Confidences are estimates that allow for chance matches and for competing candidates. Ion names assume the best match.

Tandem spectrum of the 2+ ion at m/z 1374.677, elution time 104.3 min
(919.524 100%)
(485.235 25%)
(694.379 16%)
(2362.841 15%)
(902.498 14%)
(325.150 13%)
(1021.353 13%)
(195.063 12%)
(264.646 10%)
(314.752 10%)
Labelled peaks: y5 (694.379) | y7 (919.524) | b6 (485.235) | y7-NH3 (902.498) | b4-H2O (325.150)
Candidate peptides:
1. AAEAAAAAAAEESGEEITADPKPHVWR | 0.60

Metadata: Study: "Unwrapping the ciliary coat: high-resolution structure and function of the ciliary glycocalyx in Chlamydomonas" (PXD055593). The sample was prepared from Chlamydomonas reinhardtii. Sample conditions: strain: M32; genotype: wild type; material: isolated cilia. Protease for the digest: trypsin. Acquisition details: instrument Q Exactive HF, fragmentation HCD.